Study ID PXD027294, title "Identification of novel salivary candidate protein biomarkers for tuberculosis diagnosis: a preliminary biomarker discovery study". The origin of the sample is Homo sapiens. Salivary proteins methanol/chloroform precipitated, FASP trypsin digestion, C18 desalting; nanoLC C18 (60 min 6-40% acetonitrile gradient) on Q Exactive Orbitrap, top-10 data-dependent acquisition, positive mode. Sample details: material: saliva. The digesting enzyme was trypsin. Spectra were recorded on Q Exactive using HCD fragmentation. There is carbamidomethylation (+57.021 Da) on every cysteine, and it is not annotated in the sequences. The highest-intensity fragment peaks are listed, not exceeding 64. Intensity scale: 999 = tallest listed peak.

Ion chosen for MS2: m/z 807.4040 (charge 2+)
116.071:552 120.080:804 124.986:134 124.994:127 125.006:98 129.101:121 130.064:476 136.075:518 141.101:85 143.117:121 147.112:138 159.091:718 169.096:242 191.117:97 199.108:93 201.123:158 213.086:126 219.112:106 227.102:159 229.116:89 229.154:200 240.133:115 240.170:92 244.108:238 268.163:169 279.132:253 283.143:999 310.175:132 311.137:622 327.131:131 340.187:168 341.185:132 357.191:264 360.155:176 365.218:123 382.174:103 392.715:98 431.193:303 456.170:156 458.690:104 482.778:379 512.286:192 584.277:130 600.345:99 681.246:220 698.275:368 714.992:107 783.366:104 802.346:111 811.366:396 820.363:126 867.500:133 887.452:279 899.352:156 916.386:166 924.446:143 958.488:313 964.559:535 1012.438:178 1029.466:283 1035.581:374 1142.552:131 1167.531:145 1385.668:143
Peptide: FAPDNEQNILWGLP
Reliability: near certain
Lower-ranked matches: none close
Elemental formula: C75H108N18O22
Monoisotopic mass: 1612.7886 Da
Matched intensity: 33%
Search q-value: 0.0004
Peptide ends: one end was not made by the enzyme
What each peak is:
116.071 552 y1
120.080 804 imm F
124.986 134 unassigned
124.994 127 unassigned
125.006 98 unassigned
129.101 121 unassigned
130.064 476 unassigned
136.075 518 unassigned
141.101 85 unassigned
143.117 121 unassigned
147.112 138 unassigned
159.091 718 imm W
169.096 242 unassigned
191.117 97 a2
199.108 93 unassigned
201.123 158 unassigned
213.086 126 unassigned
219.112 106 b2
227.102 159 unassigned
229.116 89 unassigned
229.154 200 y2
240.133 115 unassigned
240.170 92 unassigned
244.108 238 unassigned
268.163 169 unassigned
279.132 253 unassigned
283.143 999 unassigned
310.175 132 unassigned
311.137 622 unassigned
327.131 131 internal PDN
340.187 168 unassigned
341.185 132 unassigned
357.191 264 internal LWG
360.155 176 unassigned
365.218 123 unassigned
382.174 103 unassigned
392.715 98 unassigned
431.193 303 b4
456.170 156 internal PDNE
458.690 104 unassigned
482.778 379 unassigned
512.286 192 unassigned
584.277 130 unassigned
600.345 99 unassigned
681.246 220 unassigned
698.275 368 internal PDNEQN
714.992 107 unassigned
783.366 104 unassigned
802.346 111 b7
811.366 396 unassigned
820.363 126 unassigned
867.500 133 unassigned
887.452 279 unassigned
899.352 156 b8-NH3
916.386 166 b8
924.446 143 unassigned
958.488 313 unassigned
964.559 535 unassigned
1012.438 178 b9-NH3
1029.466 283 b9
1035.581 374 unassigned
1142.552 131 b10
1167.531 145 unassigned
1385.668 143 b12